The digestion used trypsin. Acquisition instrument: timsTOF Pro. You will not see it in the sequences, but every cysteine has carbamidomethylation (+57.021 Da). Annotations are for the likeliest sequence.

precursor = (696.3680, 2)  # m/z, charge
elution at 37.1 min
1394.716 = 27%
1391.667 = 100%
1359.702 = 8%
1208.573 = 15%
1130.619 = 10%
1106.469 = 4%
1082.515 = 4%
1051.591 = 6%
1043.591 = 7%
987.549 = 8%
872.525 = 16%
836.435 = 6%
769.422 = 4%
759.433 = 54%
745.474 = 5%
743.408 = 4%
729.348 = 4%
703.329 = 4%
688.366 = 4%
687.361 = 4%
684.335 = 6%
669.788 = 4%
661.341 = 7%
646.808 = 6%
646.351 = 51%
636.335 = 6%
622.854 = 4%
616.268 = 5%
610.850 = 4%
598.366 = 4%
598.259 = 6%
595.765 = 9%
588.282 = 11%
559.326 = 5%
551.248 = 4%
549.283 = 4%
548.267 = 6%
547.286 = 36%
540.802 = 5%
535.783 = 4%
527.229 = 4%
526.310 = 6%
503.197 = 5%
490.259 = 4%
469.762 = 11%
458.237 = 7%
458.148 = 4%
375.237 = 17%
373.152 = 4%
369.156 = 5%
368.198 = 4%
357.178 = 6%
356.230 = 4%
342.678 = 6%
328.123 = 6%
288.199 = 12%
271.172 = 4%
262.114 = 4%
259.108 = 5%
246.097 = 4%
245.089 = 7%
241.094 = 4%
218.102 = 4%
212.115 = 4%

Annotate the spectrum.
759.43 -> y7 | 646.35 -> y6 | 547.29 -> y5 | 375.24 -> y3 | 872.53 -> y8 | 1130.62 -> y11 | 245.09 -> b2-NH3 | 1043.59 -> y10 | 616.27 -> b6-NH3 | 503.20 -> b5-NH3 | 490.26 -> y4 | 687.36 -> prec-H2O 2+ | 262.11 -> b2 | 729.35 -> b7-NH3

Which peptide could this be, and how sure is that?
FNSGNLLVGDISR (0.99)

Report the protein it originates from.
Vitamin B12 receptor (CCNA_01826, A0A0H3C7I0), residues 131 to 143.

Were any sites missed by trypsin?
Missed cleavages: none.

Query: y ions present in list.
y3, y4, y5, y6, y7, y8, y10 and y11.

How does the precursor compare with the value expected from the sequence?
The calculated m/z comes out at 696.3675, for an error of +0.7 ppm.